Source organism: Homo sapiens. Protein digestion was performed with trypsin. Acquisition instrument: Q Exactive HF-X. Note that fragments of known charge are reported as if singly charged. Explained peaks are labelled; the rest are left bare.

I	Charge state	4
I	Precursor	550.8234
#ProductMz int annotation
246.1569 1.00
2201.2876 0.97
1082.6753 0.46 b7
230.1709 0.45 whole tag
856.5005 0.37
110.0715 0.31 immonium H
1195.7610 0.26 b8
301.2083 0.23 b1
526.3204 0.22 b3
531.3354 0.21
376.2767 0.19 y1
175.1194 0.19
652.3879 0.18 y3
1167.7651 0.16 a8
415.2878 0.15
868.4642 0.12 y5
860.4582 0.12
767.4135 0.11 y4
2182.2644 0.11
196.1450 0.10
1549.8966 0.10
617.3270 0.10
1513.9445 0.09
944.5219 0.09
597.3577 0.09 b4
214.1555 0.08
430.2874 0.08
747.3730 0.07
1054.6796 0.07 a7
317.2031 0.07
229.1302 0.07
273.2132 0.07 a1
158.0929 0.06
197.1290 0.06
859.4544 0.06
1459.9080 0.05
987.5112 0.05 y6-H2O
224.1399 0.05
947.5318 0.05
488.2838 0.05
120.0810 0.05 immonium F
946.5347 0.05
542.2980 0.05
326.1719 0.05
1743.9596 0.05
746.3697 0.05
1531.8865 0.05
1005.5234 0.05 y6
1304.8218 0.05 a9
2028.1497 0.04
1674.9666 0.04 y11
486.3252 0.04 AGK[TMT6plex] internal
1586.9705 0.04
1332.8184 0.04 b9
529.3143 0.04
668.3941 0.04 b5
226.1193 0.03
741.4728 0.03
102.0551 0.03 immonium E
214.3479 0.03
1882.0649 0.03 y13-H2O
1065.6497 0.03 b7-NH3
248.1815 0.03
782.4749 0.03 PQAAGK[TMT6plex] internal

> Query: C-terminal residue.
Lysine, symbol K.

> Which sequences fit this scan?
[TMT6plex]-APQAAGK[TMT6plex]IHTDFEK[TMT6plex] 99%

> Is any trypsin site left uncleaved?
1, located after K7.

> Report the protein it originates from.
Obg-like ATPase 1 (OLA1, Q9NTK5), residues 327 to 340.